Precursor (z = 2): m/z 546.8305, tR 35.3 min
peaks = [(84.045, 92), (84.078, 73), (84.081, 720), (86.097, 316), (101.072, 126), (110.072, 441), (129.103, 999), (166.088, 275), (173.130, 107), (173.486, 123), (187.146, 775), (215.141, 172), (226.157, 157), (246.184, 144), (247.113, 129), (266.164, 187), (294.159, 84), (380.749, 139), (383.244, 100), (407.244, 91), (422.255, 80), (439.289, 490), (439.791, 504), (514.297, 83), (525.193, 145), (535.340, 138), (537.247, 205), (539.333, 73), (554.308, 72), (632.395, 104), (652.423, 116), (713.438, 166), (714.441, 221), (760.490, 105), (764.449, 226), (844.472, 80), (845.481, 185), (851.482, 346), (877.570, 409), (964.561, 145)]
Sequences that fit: {"KLSPLHERI": "90%"}
Modified residues: none
Monoisotopic mass: 1091.6451 Da
Mass error: +1.2 ppm
Intensity explained: 26%
Protein match: Proteasome subunit beta type-9 (PSMB9, P28065)
Organism: Homo sapiens
Observed mass: 1091.646 Da
Residues whose order the peaks leave open: P4-L5, H6-I9
Annotated peaks: 554.308 [y4+] | 764.449 [y6+ +PL] | 851.482 [y7+ +S] | 964.561 [y8+ +L] | 84.045 [E-H2O immonium] | 84.081 [K-NH3 immonium] | 86.097 [L/I immonium] | 110.072 [H immonium]

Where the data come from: Sample from Homo sapiens. The samples were not digested with a protease. Instrument: Orbitrap Fusion (fragmentation by HCD).